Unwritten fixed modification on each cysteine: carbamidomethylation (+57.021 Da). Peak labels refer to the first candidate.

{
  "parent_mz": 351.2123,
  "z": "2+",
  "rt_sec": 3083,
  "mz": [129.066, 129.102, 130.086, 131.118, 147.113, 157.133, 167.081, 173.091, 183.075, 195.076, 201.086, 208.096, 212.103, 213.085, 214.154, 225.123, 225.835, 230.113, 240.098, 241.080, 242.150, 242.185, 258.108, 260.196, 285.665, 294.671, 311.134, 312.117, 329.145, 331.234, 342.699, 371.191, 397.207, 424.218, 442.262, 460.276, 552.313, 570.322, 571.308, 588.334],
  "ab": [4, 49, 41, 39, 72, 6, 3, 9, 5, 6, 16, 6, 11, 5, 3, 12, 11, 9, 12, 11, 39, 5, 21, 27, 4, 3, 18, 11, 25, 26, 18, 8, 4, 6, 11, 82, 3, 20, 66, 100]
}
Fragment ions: [(147.113, "y1 +K"), (331.234, "y3 +IA"), (460.276, "y4 +E"), (588.334, "y6 +GA"), (294.671, "y6++"), (242.150, "b3 +LGA"), (371.191, "b4 +E"), (129.102, "y1-H2O"), (130.086, "y1-NH3"), (442.262, "y4-H2O"), (570.322, "y6-H2O"), (571.308, "y6-NH3"), (285.665, "y6-H2O++"), (214.154, "a3"), (342.699, "parent-NH3++"), (129.066, "int. GA"), (173.091, "int. AE-CO"), (183.075, "int. AE-H2O"), (201.086, "int. AE"), (240.098, "int. GAE-H2O"), (258.108, "int. GAE")]
Rank 1: LGAEIAK
Assignment confidence: 0.65
Other possibilities: LGAEAIK (prob. 0.20)
Neutral mass: 700.410 Da

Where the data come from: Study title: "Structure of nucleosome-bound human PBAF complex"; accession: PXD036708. The material is from Homo sapiens. Experimental condition: strain: Expi293F; material: purified recombinant PBAF complex bound to acetylated nucleosome; treatment: DSS cross-linking with ADP-BeF3. Cleaved with trypsin. For these measurements the instrument was Q Exactive and fragmentation was done by HCD.